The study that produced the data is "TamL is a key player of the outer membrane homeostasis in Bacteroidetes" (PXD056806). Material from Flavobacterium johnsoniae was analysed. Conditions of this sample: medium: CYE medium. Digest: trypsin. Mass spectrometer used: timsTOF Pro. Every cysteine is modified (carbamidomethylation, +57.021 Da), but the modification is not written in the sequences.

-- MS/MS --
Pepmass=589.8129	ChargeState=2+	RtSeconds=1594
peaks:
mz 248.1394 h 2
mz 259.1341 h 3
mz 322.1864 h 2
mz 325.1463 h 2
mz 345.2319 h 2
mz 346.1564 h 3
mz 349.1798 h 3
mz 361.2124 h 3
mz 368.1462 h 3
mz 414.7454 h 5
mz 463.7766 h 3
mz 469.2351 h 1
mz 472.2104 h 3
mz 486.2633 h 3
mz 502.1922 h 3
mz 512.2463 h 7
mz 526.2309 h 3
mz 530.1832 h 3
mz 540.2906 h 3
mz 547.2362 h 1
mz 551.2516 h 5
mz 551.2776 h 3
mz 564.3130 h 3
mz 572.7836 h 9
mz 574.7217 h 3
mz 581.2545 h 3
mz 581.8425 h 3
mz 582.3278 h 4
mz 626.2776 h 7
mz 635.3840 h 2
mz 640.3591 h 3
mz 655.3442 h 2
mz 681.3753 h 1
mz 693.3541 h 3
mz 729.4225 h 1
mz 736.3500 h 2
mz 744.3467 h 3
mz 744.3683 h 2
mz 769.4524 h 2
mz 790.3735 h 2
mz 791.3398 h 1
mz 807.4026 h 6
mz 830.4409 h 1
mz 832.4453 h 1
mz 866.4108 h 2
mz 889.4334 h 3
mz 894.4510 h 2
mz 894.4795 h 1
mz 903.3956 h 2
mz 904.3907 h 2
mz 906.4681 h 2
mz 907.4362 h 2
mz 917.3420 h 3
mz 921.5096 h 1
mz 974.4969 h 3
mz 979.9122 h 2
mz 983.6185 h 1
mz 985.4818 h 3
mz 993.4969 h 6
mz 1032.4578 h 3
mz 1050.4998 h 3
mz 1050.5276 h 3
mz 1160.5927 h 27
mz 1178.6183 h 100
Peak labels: 322.1864 (y2) | 469.2351 (b5-NH3) | 486.2633 (b5) | 564.3130 (y4) | 693.3541 (y5) | 744.3467 (b7) | 790.3735 (y6-NH3) | 807.4026 (y6) | 889.4334 (y7-NH3) | 906.4681 (y7) | 993.4969 (y8) | 1050.5276 (y9) | 1178.6183 (precursor)
Proposed peptide: KGSVNEEIFR
Confidence: high, 90%
Mods: none
Mass error: +1.8 ppm
Matched intensity: 46%
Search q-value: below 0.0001
Measured neutral mass: 1177.611 Da